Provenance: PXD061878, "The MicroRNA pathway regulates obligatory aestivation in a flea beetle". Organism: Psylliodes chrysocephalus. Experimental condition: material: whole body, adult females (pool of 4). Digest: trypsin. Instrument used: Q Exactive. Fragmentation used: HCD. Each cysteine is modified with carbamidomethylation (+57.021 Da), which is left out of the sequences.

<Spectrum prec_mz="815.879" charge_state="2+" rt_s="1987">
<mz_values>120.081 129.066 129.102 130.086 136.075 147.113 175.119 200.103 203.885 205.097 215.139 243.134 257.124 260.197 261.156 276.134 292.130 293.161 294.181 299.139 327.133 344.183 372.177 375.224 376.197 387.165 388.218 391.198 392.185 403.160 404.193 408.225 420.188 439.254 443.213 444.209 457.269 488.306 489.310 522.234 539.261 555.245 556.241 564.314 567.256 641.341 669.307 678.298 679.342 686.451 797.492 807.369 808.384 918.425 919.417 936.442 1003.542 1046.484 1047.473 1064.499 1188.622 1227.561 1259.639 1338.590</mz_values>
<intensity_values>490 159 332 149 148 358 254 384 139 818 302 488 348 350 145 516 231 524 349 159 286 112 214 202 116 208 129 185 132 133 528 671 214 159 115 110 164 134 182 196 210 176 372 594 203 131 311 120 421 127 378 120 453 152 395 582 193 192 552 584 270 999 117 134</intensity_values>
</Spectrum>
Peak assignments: 147.113 is y1 +K, 294.181 is y2 +F, 408.225 is y3 +N, 564.314 is y5 +GV, 679.342 is y6 +D, 808.384 is y7 +E, 936.442 is y8 +Q, 1064.499 is y9 +Q, 1227.561 is y10 +Y, 205.097 is b2 +FG, 276.134 is b3 +A, 404.193 is b4 +Q, 567.256 is b5 +Y, 129.102 is y1-H2O, 130.086 is y1-NH3, 391.198 is y3-NH3, 918.425 is y8-H2O, 919.417 is y8-NH3, 1046.484 is y9-H2O, 1047.473 is y9-NH3, 1338.590 is y11-NH3, 669.307 is y11-H2O²⁺, 387.165 is b4-NH3, 376.197 is a4, 539.261 is a5, 807.369 is precursor-NH3²⁺, 129.066 is internal-GA, 200.103 is internal-AQ, 257.124 is internal-QQ, 292.130 is internal-QY, 420.188 is internal-QYQ, 120.081 is imm(F), 136.075 is imm(Y)
Best candidate: FGAQYQQEDGVNFK
Confidence: almost certain, 99%
Close rivals: none in contention
Mods: none
Formula: C73H103N19O24
Protein match: Uncharacterized protein (PSYICH_LOCUS332, A0A9P0CEX9)
Position in protein: 41-54
Neutral mass: 1629.743 Da
Order taken from the database: F1-G2, G10-V11